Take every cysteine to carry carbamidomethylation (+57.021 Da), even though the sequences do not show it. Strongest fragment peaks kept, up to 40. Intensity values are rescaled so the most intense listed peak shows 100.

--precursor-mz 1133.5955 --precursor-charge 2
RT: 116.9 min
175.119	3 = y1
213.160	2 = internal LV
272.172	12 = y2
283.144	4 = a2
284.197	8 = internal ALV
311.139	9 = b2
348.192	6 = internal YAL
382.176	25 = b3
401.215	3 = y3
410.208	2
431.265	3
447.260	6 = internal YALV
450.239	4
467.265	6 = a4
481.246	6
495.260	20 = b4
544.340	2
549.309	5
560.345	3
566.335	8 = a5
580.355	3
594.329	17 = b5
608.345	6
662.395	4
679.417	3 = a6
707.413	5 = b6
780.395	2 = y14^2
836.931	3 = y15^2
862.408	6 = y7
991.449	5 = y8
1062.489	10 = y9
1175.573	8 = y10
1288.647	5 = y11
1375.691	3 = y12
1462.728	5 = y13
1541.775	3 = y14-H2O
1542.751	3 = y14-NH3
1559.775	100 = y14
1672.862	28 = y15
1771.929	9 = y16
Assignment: FYALVLPSSLLAETCTVEPR [firm]
Mods: only the fixed ones
Formula: C103H164N24O31S
Precursor error: +2.2 ppm
Explained intensity: 89%
Bonds covered: 15 of 19
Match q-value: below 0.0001
Neutral mass: 2265.176 Da
Residues whose order the peaks leave open: F1-Y2, T14-V17

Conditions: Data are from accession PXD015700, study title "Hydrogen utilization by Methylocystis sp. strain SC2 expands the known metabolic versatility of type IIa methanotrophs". Biological source: Methylocystis hydrogenophila. Recorded for this sample: strain: SC2; material: cells. The digestion used trypsin. Mass spectrometer: Q Exactive.